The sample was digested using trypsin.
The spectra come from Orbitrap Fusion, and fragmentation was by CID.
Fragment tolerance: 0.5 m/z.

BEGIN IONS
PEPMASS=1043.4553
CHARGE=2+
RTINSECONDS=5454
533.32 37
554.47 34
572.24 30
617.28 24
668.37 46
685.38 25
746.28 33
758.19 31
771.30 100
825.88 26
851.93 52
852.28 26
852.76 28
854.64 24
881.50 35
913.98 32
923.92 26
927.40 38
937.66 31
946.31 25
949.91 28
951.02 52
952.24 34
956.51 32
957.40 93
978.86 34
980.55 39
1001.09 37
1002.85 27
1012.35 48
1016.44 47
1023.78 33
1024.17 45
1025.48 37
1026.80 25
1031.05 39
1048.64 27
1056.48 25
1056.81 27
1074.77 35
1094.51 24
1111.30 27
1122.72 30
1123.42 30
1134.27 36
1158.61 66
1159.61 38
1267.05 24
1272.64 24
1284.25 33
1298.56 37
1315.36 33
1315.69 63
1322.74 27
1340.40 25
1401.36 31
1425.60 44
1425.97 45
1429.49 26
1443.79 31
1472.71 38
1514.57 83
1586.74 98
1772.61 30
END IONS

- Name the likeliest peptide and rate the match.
  NAQGENAETDVWAQYDFK
Confidence: 99%

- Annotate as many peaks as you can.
  572.24 y4; 685.38 b7; 771.30 y6; 951.02 y16^2; 957.40 y7; 1012.35 b10-H2O; 1056.48 y8; 1272.64 y10; 1315.69 b12; 1472.71 y12; 1514.57 b14; 1586.74 y13; 1772.61 y15

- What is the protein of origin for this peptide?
  Uncharacterized protein (AB1Y20_009519, A0AB34K4G8), residues 861 to 878.